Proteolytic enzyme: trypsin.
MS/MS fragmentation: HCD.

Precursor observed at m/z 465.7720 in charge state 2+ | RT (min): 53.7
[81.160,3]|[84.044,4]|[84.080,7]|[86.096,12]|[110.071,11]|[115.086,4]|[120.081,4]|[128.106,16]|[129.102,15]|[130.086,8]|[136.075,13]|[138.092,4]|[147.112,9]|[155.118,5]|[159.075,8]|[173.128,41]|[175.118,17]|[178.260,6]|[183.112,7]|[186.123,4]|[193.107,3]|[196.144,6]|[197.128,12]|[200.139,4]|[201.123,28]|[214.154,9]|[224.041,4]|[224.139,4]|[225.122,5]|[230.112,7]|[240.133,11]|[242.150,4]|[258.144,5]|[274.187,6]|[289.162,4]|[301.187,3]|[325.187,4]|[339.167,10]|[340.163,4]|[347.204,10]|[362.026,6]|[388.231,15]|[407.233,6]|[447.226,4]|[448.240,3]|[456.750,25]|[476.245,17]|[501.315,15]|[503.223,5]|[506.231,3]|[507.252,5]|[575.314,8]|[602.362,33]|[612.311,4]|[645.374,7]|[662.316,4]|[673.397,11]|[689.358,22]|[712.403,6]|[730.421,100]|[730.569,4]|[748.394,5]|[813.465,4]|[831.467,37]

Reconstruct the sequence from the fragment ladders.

Converting the precursor at m/z 465.7720 (2+) to neutral mass gives 929.529 Da.

y series (read from the C-terminus; start 19.018, water plus a proton):
y1 175.118: +156.100 = R
y2 289.162: +114.044 = N
y3 388.231: +99.069 = V
y4 501.315: +113.084 = L/I
y5 602.362: +101.047 = T
y6 673.397: +71.035 = A
y7 730.421: +57.024 = G
y8 831.467: +101.046 = T
What is left from the last y ion to MH+: 99.07 = V

For the b series, read from the N-terminus and start from a proton (1.007):
b2 201.123: +200.116 = a gap that fits L/I + S, or T + V (order open)
b3 258.144: +57.021 = G

Assigned peptide VTGATIVNR, theoretical mass 929.529 Da. Telling L from I takes more than these masses.

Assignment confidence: 0.99
Matched peaks: y1 +R = 175.118; y2 +N = 289.162; y3 +V = 388.231; y4 +I = 501.315; y5 +T = 602.362; y6 +A = 673.397; y7 +G = 730.421; y8 +T = 831.467; b2 +VT = 201.123; b3 +G = 258.144; y7-H2O = 712.403; y8-H2O = 813.465; y8-H2O++ = 407.233; b2-H2O = 183.112; b3-H2O = 240.133; a2 = 173.128; internal-TG = 159.075; internal-TGA = 230.112; Imm-L/I = 86.096